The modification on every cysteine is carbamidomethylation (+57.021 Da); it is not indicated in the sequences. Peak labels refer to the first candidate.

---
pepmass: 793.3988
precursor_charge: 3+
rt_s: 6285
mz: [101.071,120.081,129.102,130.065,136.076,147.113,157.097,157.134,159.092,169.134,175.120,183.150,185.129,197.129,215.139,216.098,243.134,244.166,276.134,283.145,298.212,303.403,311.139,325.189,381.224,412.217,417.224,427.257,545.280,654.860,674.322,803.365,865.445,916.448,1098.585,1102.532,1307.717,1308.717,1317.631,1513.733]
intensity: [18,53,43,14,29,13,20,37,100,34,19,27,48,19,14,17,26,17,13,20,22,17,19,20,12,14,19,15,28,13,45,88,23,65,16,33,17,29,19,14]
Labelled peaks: 101.071: immonium Q; 120.081: immonium F; 136.076: immonium Y; 157.134: a2; 159.092: immonium W; 169.134: int. PV-CO; 175.120: y1; 185.129: b2; 197.129: int. PV; 215.139: int. LE-CO; 216.098: int. SQ; 243.134: int. LE; 276.134: int. FQ; 283.145: int. YF-CO; 298.212: b3; 311.139: int. YF; 325.189: int. QPV; 412.217: int. QPVS; 417.224: y3; 427.257: b4; 545.280: y4; 674.322: y5; 803.365: y6; 865.445: b7; 916.448: y7; 1102.532: y8; 1317.631: y10; 1513.733: y12
Assignment: ALLEYFQPVSQWLEEQNQR
Confidence: 0.99
Modifications: none
Molecular formula: C108H160N28O33
Precursor mass error: +1.8 ppm
Explained intensity: 79%
Backbone bonds with an ion: 12 of 18
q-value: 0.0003
Residues whose order the peaks leave open: A1-L2, Y5-Q7, P8-V9, S10-Q11, N17-Q18

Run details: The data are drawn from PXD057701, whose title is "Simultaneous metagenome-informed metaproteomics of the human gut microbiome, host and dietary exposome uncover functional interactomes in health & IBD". The study covers Homo sapiens and Mus musculus. The digestion used trypsin. Peptide fragmentation: HCD.